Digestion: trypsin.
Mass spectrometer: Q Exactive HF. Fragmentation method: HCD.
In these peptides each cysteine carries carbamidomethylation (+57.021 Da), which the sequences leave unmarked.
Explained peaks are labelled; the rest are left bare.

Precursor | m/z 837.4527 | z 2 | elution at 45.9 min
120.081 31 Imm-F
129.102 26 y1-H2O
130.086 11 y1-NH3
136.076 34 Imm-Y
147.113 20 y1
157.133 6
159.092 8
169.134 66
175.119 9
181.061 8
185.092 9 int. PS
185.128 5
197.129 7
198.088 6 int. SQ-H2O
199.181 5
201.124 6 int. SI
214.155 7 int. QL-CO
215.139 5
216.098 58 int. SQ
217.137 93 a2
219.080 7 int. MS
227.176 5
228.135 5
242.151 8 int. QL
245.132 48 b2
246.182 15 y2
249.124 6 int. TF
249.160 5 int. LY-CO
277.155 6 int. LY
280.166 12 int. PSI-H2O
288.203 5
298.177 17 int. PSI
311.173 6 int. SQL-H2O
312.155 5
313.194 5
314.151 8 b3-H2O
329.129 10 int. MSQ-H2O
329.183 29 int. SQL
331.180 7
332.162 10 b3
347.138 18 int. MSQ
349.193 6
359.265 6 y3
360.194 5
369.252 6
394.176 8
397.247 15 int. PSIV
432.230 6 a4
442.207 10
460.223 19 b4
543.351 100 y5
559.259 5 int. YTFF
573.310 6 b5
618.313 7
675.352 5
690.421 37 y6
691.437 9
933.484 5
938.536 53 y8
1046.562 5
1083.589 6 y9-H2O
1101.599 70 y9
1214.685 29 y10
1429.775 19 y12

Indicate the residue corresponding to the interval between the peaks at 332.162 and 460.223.
A residue mass of 128.059, that of glutamine (Q), matches the observed gap of 128.061.

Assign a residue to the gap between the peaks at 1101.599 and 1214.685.
Taking the difference yields 113.086, in agreement with leucine or isoleucine (L/I), residue mass 113.084.

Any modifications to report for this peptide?
No.

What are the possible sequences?
  IMSQLYTFFPSIVK | 0.99

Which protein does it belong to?
CP2J2 protein (A0A8V1A6M7), residues 218 to 231.